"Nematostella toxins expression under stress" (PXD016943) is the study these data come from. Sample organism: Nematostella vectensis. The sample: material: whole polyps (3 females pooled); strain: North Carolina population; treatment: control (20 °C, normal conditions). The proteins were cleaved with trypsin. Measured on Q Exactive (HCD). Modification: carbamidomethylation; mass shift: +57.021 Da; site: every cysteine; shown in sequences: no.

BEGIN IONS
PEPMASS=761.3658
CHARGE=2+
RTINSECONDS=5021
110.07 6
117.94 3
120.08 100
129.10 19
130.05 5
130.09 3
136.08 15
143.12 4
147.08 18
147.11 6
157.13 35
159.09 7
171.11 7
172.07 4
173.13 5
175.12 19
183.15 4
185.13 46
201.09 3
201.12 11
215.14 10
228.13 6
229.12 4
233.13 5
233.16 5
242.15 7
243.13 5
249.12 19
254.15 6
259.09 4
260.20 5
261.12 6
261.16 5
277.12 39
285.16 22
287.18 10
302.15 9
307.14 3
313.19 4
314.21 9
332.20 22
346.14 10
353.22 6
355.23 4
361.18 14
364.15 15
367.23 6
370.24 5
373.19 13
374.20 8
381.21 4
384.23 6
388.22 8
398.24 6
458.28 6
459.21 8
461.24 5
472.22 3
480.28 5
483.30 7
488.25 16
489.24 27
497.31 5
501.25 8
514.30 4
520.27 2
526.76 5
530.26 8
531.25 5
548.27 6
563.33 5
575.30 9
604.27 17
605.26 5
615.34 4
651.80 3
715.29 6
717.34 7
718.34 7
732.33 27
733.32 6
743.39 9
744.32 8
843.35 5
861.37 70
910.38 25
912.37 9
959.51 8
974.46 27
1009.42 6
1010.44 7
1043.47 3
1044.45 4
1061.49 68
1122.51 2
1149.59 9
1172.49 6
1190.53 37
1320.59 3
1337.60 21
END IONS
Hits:
- ALFESIEQDQGER (firm)
Modified residues: none; Calculated monoisotopic mass: 1520.7107 Da; Explained intensity: 61%; Residues whose order the peaks leave open: A1-L2, G11-E12
Peaks accounted for:
120.08,immonium F
157.13,a2
173.13,int. SI-CO
175.12,y1
185.13,b2
201.12,int. SI
215.14,int. IE-CO
233.16,int. LF-CO
243.13,int. IE
249.12,int. FE-CO
261.16,int. LF
277.12,int. FE
332.20,b3
346.14,int. FES-H2O
361.18,y3
364.15,int. FES
459.21,int. ESIE
461.24,b4
472.22,y4-NH3
489.24,y4
530.26,b5-H2O
531.25,y9^2+
548.27,b5
604.27,y5
715.29,y6-NH3
717.34,y12-NH3^2+
732.33,y6
861.37,y7
974.46,y8
1043.47,y9-H2O
1044.45,y9-NH3
1061.49,y9
1190.53,y10
1320.59,y11-NH3
1337.60,y11